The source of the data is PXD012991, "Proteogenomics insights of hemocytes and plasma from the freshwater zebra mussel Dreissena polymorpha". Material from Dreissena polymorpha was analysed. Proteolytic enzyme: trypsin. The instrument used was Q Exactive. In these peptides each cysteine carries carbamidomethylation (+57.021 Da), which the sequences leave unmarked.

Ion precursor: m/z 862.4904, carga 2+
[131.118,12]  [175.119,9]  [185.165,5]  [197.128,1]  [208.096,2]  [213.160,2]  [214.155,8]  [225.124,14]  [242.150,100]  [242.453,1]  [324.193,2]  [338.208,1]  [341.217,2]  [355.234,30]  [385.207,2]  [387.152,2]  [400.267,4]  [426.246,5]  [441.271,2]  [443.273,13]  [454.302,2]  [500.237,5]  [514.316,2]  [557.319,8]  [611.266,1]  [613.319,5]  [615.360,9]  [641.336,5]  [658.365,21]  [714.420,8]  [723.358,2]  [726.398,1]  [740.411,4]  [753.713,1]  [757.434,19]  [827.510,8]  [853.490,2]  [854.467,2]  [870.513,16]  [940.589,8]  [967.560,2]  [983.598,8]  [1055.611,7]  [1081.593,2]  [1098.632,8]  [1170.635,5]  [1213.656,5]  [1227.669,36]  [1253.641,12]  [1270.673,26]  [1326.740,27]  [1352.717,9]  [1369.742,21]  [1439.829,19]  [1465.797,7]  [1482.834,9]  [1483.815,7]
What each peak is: 175.119 [y1], 443.273 [y3], 557.319 [y4], 658.365 [y5], 757.434 [y6], 870.513 [y7], 983.598 [y8], 1098.632 [y9], 1213.656 [y10], 1270.673 [y11], 1369.742 [y12], 1482.834 [y13], 242.150 [b2], 355.234 [b3], 454.302 [b4], 854.467 [b8], 967.560 [b9], 426.246 [y3-NH3], 641.336 [y5-NH3], 740.411 [y6-NH3], 1081.593 [y9-NH3], 1253.641 [y11-NH3], 1352.717 [y12-NH3], 1465.797 [y13-NH3], 225.124 [b2-NH3], 338.208 [b3-NH3], 723.358 [b7-H2O], 214.155 [a2], 853.490 [precursor-H2O^2+], 185.165 [internal-IV-CO], 213.160 [internal-IV], 341.217 [internal-QIV], 385.207 [internal-IVGD], 387.152 [internal-VGDD], 441.271 [internal-DLLV]
Putative peptide: IQIVGDDLLVTNPK[+43.0058]R
Certainty: good, 90%
Modified residues: carbamylation on K14
Calculated mass: 1722.9628 Da
Error: +2.0 ppm
Explained intensity: 69%
Bonds covered: 12 of 14
From protein: Enolase (DPMN_159151, A0A9D4IQG2)
Species: Dreissena polymorpha
Measured neutral mass: 1722.966 Da
Order taken from the database: I1-Q2, P13-K14